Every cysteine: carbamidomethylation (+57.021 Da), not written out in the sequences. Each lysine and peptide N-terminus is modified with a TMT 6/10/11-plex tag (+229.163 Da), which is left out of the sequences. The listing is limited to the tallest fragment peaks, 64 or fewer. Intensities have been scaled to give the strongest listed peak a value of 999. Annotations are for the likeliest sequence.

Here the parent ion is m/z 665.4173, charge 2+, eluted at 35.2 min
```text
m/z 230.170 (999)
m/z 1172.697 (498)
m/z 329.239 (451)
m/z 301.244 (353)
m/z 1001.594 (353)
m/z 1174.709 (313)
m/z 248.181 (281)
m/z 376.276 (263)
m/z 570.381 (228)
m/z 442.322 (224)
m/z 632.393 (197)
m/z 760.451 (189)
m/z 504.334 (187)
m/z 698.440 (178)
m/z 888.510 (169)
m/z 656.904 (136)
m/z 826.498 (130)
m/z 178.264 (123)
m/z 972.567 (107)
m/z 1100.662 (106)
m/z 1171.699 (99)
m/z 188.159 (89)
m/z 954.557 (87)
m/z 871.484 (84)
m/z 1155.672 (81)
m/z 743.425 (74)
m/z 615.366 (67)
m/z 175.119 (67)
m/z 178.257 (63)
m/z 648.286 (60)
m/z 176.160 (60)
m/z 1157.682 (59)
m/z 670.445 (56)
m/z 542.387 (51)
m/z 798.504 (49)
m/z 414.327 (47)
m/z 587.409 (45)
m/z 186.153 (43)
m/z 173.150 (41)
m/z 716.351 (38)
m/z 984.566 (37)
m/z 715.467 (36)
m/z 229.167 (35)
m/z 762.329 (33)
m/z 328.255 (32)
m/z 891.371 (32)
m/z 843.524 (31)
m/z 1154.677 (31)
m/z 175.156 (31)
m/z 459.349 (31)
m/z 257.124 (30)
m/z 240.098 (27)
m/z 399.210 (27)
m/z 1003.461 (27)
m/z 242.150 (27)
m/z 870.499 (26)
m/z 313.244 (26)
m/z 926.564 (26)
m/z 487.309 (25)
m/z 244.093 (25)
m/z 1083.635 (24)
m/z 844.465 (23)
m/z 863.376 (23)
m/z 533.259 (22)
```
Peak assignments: 376.276 y1 +K, 504.334 y2 +Q, 632.393 y3 +Q, 760.451 y4 +Q, 888.510 y5 +Q, 1001.594 y6 +L, 329.239 b1 +V, 442.322 b2 +L, 570.381 b3 +Q, 698.440 b4 +Q, 826.498 b5 +Q, 954.557 b6 +Q, 487.309 y2-NH3, 615.366 y3-NH3, 743.425 y4-NH3, 871.484 y5-NH3, 984.566 y6-NH3, 301.244 a1, 414.327 a2, 542.387 a3, 670.445 a4, 798.504 a5, 926.564 a6, 656.904 precursor-NH3^2+, 242.150 LQ internal, 257.124 QQ internal, 230.170 tag ion
First choice: VLQQQQK (almost certain)
Modified residues: only the fixed ones
Chemical formula: C53[13C]8H106N14[15N]2O16
Share of listed intensity explained: 63%
Bond coverage: 6 of 6
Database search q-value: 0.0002
Neutral mass: 1328.820 Da

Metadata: The specimen is from Cricetulus griseus. Conditions of this sample: tmt channels: CHO-K1-IgG cells, CHL-YN-IgG cells, lung tissue (triplicates); fraction: 12. The proteins had been digested by trypsin. Instrument: Orbitrap Fusion Lumos, HCD.